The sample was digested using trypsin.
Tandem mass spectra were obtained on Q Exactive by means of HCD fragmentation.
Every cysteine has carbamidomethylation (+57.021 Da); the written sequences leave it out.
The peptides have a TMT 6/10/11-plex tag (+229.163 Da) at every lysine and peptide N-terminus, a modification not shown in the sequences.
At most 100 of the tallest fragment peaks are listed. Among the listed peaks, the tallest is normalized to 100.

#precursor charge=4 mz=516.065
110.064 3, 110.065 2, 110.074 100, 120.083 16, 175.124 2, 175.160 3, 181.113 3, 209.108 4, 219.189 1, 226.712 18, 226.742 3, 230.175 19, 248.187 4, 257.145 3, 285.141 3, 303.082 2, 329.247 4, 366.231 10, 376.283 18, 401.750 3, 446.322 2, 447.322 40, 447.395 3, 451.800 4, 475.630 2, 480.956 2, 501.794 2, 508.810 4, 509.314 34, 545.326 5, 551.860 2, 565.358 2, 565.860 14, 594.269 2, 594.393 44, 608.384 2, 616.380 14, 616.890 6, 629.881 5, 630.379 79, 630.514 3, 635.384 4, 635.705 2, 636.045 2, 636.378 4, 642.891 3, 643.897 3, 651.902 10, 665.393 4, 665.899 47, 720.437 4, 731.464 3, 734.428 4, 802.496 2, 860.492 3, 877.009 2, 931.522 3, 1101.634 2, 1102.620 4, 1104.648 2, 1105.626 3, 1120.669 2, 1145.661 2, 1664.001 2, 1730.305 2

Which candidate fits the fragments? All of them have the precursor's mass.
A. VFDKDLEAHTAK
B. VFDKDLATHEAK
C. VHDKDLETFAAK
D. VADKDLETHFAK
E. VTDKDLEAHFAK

E fits best.

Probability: 99%
Labelled peaks:
110.074 → imm. H
630.379 → b7++
665.899 → b8++
594.393 → y3
447.322 → y2
509.314 → b5++
230.175 → intact tag
376.283 → y1
120.083 → imm. F
565.860 → b6++
366.231 → y4++
545.326 → b3
329.247 → b1
451.800 → b4++
734.428 → b9++
209.108 → int AH
731.464 → y4
401.750 → y5++
181.113 → int AH-CO
257.145 → int HF-CO
285.141 → int HF
802.496 → y5